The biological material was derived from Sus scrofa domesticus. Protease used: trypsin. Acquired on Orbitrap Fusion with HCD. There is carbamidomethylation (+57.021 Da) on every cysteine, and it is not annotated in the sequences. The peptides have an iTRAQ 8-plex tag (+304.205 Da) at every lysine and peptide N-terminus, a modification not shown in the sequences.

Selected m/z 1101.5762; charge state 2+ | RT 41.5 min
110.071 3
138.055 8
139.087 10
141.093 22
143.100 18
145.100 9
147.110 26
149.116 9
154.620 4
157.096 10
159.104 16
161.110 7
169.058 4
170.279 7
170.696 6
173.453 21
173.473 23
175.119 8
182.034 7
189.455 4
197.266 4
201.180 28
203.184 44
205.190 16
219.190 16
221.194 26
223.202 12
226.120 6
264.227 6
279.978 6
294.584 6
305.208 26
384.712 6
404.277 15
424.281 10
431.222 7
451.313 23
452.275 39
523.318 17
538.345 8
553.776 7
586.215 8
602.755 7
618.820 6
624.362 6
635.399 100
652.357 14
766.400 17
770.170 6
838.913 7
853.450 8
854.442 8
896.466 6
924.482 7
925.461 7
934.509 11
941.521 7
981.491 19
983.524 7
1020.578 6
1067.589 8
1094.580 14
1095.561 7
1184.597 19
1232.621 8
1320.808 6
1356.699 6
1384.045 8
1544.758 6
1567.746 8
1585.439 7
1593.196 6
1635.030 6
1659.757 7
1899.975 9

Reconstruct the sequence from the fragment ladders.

The precursor, m/z 1101.5762 with charge state 2+, has neutral mass 2201.138 Da.

y ions: C-terminus first, starting mass water plus a proton (19.018):
y1 451.313: +432.295 = K(+304.21)
y2 538.345: +87.032 = S
y3 635.399: +97.054 = P
y 934.509: +299.110 = an open gap
MH+ minus the last y ion: 1267.64 = an open gap

b series, read from the N-terminus, beginning at a proton (1.007):
b1 452.275: +451.268 = F with the terminal +304.21
b2 523.318: +71.043 = A
b3 652.357: +129.039 = E
b4 766.400: +114.043 = N
b5 853.450: +87.050 = S
b6 924.482: +71.032 = A
b7 981.491: +57.009 = G
b8 1094.580: +113.089 = L/I
b 1567.746: +473.166 = an open gap
End of the b ladder to MH+ - H2O: 616.39 = an open gap

b 1094.580 plus y 934.509 differs from the neutral mass plus two protons by 174.06 = possibly S + S

Sequence with mass gaps: FAENSAGL{174.06}{299.110}PSK. Read L as L or I.

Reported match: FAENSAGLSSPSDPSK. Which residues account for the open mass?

Gap 174.06 -> SS (174.064)
Gap 299.110 -> PSD (299.112)
Total: 2201.143 Da calculated, 2201.138 Da from the precursor.

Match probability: 99%
Peak assignments: y3 635.399 | b1 452.275 | y1 451.313 | b7 981.491 | b4 766.400 | b2 523.318 | b8 1094.580 | b3 652.357 | y6 934.509 | a1 424.281 | y2 538.345 | b5 853.450 | b13 1567.746 | b6 924.482 | a3 624.362